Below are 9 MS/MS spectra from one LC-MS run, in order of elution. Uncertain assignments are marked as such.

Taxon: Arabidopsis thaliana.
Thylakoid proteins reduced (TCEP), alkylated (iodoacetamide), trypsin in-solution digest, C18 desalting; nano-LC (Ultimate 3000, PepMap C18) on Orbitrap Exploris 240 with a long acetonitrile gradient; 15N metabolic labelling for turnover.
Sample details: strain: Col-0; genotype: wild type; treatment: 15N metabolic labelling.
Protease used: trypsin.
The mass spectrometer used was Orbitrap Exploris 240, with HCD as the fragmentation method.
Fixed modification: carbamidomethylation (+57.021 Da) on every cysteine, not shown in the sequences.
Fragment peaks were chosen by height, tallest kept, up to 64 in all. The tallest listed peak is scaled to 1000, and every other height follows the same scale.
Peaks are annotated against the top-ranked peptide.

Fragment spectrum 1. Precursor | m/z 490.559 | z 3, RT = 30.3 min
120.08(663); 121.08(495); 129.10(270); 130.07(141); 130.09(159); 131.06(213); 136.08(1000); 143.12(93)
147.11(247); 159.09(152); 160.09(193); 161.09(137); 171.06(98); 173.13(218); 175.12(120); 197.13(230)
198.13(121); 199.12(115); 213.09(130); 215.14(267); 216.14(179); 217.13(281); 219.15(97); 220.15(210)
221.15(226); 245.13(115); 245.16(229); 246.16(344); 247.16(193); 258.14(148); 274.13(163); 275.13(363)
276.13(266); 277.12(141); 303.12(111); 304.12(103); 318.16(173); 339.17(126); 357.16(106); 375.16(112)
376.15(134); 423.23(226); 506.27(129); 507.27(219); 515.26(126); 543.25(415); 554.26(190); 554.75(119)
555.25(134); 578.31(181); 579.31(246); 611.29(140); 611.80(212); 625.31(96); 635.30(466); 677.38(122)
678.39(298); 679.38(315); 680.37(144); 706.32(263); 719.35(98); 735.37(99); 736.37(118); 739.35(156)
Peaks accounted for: y1 = 147.11, y3 = 423.23, y5 = 635.30, y5^2 = 318.16, b5 = 543.25, b6 = 706.32, y1-H2O = 129.10, y1-NH3 = 130.09, a5 = 515.26, immonium F = 120.08, immonium Y = 136.08
Peptide: N[Deamidated]RDGVYEPDFEK (70%); alternatively anything else (30%)
Precursor neutral mass: 1468.655 Da

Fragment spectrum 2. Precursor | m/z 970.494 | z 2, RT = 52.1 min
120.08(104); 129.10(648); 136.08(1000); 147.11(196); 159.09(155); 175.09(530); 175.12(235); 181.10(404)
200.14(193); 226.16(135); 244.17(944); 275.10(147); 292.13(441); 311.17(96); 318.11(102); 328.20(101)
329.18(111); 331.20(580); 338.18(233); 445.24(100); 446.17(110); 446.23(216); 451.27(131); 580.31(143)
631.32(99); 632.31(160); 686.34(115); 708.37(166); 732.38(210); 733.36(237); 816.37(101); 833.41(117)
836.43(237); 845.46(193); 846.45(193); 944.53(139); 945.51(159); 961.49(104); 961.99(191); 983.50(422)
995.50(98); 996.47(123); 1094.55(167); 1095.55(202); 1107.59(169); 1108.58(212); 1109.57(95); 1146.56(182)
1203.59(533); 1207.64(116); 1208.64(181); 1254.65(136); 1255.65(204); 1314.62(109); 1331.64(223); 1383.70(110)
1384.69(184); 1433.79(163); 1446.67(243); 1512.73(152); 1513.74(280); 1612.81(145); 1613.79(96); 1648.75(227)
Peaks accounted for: no assignments
Peptide: unassigned
Precursor neutral mass: 1938.973 Da

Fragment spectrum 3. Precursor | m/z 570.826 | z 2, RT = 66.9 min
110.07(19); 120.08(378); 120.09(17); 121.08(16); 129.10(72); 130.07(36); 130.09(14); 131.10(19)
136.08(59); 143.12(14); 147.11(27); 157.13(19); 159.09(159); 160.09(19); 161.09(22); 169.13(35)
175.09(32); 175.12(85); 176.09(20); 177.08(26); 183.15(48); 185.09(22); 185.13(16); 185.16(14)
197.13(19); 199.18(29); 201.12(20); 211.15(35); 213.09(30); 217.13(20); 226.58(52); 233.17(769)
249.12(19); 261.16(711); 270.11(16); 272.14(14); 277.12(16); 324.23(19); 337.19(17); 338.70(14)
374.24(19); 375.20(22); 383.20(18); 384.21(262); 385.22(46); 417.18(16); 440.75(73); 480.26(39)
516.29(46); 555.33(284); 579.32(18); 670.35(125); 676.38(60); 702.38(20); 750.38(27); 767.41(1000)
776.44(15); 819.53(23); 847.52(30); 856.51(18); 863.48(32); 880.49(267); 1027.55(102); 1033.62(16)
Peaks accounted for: y1 = 175.12, y2 = 272.14, y3 = 385.22, y5 = 555.33, y6 = 670.35, y7 = 767.41, y7^2 = 384.21, y8 = 880.49, y8^2 = 440.75, y9 = 1027.55, b2 = 261.16, b3 = 374.24, y7-NH3 = 750.38, y7-H2O^2 = 375.20, a2 = 233.17, int. LP-CO = 183.15, int. PD-CO = 185.09, int. LP = 211.15, int. PD = 213.09, int. PDG = 270.11, immonium F = 120.08
Peptide: IFLPDGLLD[Dehydrated]R (90%)
Calculated monoisotopic mass: 1139.6339 Da | Precursor neutral mass: 1139.637 Da

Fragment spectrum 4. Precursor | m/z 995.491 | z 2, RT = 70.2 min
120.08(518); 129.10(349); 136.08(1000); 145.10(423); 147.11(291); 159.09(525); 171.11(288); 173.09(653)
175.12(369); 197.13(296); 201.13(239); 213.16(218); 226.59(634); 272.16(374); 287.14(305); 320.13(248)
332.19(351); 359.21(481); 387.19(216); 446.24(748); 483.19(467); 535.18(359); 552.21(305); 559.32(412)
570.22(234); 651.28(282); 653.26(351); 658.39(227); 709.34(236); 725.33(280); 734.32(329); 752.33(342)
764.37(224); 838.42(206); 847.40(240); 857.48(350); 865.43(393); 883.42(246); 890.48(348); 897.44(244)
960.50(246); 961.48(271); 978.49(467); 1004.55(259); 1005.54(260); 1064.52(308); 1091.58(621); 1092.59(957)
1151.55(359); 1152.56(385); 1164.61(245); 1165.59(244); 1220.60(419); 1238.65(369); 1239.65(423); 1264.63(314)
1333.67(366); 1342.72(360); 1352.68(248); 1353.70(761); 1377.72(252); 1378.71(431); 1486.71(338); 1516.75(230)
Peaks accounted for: y1 = 175.12, y3 = 359.21, y4 = 446.24, y5 = 559.32, y6 = 658.39, y8 = 857.48, y9 = 1004.55, y10 = 1091.58, y11 = 1238.65, y12 = 1353.70, y13 = 1516.75, b2 = 171.11, b3 = 272.16, b4 = 387.19, immonium F = 120.08, immonium Y = 136.08, y9+i = 1005.54, y11+i = 1239.65
Peptide: LGTDSYN[Deamidated]FSFAQVLSPSR (90%); alternatively LGTDSYNFSFAQVLSPSR selected as M+1 (5%)
Calculated monoisotopic mass: 1988.9480 Da | Precursor neutral mass: 1988.967 Da

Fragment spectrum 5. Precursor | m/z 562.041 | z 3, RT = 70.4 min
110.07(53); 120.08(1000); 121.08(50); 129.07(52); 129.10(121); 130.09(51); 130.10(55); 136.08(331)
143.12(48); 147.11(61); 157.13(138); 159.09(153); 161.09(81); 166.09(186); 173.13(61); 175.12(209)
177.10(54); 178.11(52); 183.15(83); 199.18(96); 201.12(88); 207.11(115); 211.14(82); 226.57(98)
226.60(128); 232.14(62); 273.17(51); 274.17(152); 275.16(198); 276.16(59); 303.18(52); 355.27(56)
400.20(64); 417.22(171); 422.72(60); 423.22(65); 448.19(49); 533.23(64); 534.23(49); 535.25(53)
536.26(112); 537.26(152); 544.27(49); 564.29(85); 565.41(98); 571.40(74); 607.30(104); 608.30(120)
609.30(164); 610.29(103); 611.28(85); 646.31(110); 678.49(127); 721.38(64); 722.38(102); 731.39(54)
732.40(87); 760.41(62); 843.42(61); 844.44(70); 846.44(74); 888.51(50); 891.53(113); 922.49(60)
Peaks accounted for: y1 = 147.11, y8 = 891.53, b3 = 355.27, b5 = 565.41, b6 = 678.49, y1-H2O = 129.10, y1-NH3 = 130.09, immonium Y = 136.08
Peptide: KLIPLIIGAQYLIVK selected as M+2 (70%); alternatively anything else (30%)
Precursor neutral mass: 1683.101 Da (M+2 peak)

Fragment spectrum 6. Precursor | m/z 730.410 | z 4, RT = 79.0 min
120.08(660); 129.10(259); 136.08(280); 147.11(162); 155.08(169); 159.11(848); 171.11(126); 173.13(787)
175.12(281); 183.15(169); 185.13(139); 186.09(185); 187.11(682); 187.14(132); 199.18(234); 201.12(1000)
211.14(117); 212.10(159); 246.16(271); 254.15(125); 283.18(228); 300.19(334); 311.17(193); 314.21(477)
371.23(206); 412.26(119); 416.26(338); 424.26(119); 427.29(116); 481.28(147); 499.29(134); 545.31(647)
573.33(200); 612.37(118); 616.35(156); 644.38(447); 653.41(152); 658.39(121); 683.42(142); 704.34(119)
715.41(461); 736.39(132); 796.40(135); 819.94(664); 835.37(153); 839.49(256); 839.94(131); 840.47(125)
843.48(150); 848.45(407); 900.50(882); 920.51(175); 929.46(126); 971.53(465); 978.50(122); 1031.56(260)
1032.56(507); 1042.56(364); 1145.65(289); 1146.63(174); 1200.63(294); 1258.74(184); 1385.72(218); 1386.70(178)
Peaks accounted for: y1 = 175.12, y2 = 246.16, y4 = 416.26, y5 = 545.31, y6 = 644.38, y7 = 715.41, y8 = 843.48, y9 = 900.50, y10 = 971.53, y11 = 1042.56, y13 = 1200.63, y15 = 1385.72, y18^2 = 819.94, y19^2 = 848.45, b2 = 187.11, b3 = 300.19, b4 = 371.23, b6 = 499.29, b7 = 612.37, b8 = 683.42, b10 = 839.49, y19-NH3^2 = 839.94, y23-H2O^2 = 1031.56, b5-H2O = 424.26, b6-H2O = 481.28, a2 = 159.11, int. GP = 155.08, int. GL = 171.11, int. SI-CO = 173.13, int. IA = 185.13, int. GQ = 186.09, int. SI = 201.12, int. GPG = 212.10, int. PGV = 254.15, int. GPGV = 311.17
Peptide: SVIAAGLAVGLASIGPGVGQGTAAGQAVEGIAR (99%)
Calculated monoisotopic mass: 2917.5985 Da | Precursor neutral mass: 2917.611 Da | Cleavage: one end was not made by the enzyme

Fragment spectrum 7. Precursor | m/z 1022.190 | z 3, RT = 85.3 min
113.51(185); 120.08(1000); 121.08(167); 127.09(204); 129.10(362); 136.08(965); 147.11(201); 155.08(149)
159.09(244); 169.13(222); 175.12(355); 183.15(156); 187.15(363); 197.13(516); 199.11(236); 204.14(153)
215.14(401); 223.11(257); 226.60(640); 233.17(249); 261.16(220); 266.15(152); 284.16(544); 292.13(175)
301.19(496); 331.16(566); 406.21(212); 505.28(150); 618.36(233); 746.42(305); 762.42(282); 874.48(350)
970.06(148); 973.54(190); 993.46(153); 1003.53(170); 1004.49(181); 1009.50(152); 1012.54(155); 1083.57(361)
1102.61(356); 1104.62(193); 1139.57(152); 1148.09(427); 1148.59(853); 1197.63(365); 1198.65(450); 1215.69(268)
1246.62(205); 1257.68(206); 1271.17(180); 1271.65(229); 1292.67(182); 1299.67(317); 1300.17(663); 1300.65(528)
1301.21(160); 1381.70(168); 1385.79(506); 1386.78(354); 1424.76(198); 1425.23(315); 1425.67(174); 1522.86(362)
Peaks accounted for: y1 = 175.12, y4 = 406.21, y5 = 505.28, y6 = 618.36, y8 = 746.42, y9 = 874.48, y10 = 973.54, y11 = 1102.61, y12 = 1215.69, y14 = 1385.79, y15 = 1522.86, y21^2 = 1083.57, y22^2 = 1148.09, y23^2 = 1197.63, y24^2 = 1271.17, y25^2 = 1299.67, b2 = 215.14, y12-NH3 = 1198.65, y22-NH3^2 = 1139.57, b2-H2O = 197.13, b3-H2O = 284.16, b9-H2O = 993.46, a2 = 187.15, int. VGSS = 331.16, immonium F = 120.08, immonium Y = 136.08, y22^2+i = 1148.59, y25^2+i = 1300.17
Peptide: ITSYGFVENDSDLVHGLLEVQGALVGSSR selected as M+2 (99%)
Calculated monoisotopic mass: 3061.5356 Da | Precursor neutral mass: 3063.548 Da (M+2 peak)

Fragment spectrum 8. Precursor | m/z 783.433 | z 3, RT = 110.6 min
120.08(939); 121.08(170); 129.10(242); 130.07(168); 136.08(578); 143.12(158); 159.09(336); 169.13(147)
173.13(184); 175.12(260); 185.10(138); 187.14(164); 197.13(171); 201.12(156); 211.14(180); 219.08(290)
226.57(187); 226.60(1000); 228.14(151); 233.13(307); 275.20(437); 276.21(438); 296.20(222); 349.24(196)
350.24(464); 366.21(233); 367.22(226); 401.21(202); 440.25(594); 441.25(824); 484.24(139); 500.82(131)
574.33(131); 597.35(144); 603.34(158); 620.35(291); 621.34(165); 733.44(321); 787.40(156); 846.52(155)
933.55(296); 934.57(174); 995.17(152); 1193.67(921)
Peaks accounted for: y1 = 175.12, y5 = 620.35, y6 = 733.44, y6^2 = 367.22, y7 = 846.52, y8 = 933.55, y10 = 1193.67, y10^2 = 597.35, y5-NH3 = 603.34, a2 = 219.08, int. PVV = 296.20, int. TALD = 401.21, int. PYSIL = 574.33, immonium F = 120.08, immonium Y = 136.08
Peptide: DMTALDIPVVVPYSILFNLAR selected as M+1 (85%); alternatively anything else (15%)
Calculated monoisotopic mass: 2346.2657 Da | Precursor neutral mass: 2347.277 Da (M+1 peak)

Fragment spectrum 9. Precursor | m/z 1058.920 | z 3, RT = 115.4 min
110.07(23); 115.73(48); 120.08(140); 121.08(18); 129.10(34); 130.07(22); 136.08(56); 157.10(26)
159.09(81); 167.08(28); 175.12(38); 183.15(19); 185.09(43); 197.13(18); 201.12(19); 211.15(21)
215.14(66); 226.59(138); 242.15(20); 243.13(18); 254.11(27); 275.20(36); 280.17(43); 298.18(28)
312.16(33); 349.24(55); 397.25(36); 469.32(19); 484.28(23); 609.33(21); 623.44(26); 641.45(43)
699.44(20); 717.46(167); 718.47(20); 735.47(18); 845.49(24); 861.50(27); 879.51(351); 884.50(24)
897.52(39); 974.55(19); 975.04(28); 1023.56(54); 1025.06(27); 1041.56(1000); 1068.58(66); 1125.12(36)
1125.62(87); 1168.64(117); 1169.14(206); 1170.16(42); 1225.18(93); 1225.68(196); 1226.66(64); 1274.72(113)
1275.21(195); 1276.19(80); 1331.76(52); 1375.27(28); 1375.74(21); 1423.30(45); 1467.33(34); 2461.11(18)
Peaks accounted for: y1 = 175.12, y16^2 = 974.55, y17^2 = 1025.06, y18^2 = 1068.58, y19^2 = 1125.12, y20^2 = 1168.64, y21^2 = 1225.18, y22^2 = 1274.72, y25^2 = 1423.30, b2 = 243.13, b3-H2O = 312.16, b6-H2O = 609.33, a2 = 215.14, immonium F = 120.08, y19^2+i = 1125.62, y20^2+i = 1169.14, y21^2+i = 1225.68, y22^2+i = 1275.21
Peptide: ELSPSIVISLSTGLSLFLGRFVFFNFQR (90%)
Calculated monoisotopic mass: 3173.7277 Da | Precursor neutral mass: 3173.738 Da | Cleavage: one end was not made by the enzyme